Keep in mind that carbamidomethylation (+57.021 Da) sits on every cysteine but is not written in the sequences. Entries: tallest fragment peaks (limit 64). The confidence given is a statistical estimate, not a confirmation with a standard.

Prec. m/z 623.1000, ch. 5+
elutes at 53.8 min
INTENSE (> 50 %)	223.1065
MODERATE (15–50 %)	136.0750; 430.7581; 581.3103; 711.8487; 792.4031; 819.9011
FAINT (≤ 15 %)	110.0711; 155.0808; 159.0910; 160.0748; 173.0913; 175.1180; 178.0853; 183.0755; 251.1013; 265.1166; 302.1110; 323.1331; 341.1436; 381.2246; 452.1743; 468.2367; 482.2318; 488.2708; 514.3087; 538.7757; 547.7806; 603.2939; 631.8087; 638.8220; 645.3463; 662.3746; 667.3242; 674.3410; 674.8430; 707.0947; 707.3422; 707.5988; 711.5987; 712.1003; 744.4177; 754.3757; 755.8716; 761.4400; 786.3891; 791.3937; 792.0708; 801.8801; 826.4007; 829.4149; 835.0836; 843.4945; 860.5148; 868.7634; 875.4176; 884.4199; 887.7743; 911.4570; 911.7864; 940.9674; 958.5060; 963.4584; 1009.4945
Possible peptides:
1. SYEAGTEISRHLEGAYADWDVVMSRLR (confident, 99%)
Modifications: none | Chemical formula: C135H207N39O44S | Monoisotopic mass: 3110.4880 Da | Intensity explained: 75% | Cleavages seen: 21 of 26 | From protein: Gamma-butyrobetaine dioxygenase (BBOX1, O75936) | Protein positions: 351-377 | Organism: Homo sapiens | Measured neutral mass: 3110.464 Da
Annotation:
a2 223.11
y7^2+ 430.76
y9^2+ 581.31
immonium Y 136.08
y14^2+ 819.90
y20^3+ isotope 792.40
b2 251.10
y15^2+ 884.42
y23^3+ 887.77
y12^2+ 755.87
y21^3+ 835.08
y19^3+ 754.38
y20^3+ 792.07
y11^2+ isotope 674.84
y10^2+ 638.82
y11^2+ 674.34
y8^2+ 488.27
y5-NH3 645.35
y6-NH3 744.42
y1 175.12
y15-H2O^2+ 875.42
y24^3+ isotope 911.79
immonium W 159.09
immonium H 110.07
y4-NH3 514.31
y5 662.37
y7 860.51
y6 761.44
y6^2+ 381.22
y13^2+ 791.39
y16^2+ 940.97
y17^2+ 1009.49
y22^3+ 868.76
DW internal 302.11
y8-NH3 958.51
y24^3+ 911.46

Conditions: Organism of origin: Homo sapiens. Proteins were subjected to digestion with trypsin. Dissociation method: HCD.